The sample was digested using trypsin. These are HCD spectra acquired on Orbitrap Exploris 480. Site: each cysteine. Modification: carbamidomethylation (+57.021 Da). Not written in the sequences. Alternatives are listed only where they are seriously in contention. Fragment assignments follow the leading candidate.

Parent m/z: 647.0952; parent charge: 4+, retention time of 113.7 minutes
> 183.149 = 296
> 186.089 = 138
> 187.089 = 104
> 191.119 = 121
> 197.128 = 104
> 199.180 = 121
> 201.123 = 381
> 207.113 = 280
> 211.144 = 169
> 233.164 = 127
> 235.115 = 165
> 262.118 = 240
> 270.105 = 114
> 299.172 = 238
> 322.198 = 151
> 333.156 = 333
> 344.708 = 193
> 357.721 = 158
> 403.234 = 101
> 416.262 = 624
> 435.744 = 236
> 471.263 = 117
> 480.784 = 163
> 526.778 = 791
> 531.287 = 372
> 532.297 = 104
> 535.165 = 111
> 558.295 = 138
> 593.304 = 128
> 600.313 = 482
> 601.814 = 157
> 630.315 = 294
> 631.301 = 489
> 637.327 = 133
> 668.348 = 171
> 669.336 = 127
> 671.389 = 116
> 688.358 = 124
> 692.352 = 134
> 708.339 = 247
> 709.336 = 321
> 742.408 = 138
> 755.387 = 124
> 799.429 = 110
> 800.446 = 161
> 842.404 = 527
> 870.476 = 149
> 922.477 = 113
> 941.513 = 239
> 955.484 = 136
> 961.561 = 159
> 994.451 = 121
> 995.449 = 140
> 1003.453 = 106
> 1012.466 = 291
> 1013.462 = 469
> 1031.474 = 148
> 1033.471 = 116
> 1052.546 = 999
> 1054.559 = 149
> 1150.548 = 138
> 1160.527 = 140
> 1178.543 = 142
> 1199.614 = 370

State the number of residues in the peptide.
It has 24 residues.

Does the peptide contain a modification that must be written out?
Yes, the peptide carries deamidation on N20.

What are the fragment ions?
PI-CO internal (183.149); NA internal (186.089); IS internal (201.123); PI internal (211.144); FN internal (262.118); GLQ internal (299.172); AFN internal (333.156); y4 (416.262); b8++ (435.744); b9++ (471.263); y10++ (526.778); y5 (531.287); b5 (558.295); b11-NH3++ (593.304); y11++ (600.313); b11++ (601.814); b12++ (637.327); y6 (668.348); b6 (671.389); y7 (755.387); b7 (799.429); y8 (842.404); b8 (870.476); b9 (941.513); y9 (955.484); y10 (1052.546); y11 (1199.614)

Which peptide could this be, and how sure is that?
RKSEGLQAAFNAIFPISSHN(deam)GLAR, probability 0.99

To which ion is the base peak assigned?
That peak, m/z 1052.546, is y10: the last 10 residues (PISSHNGLAR), charge 1+.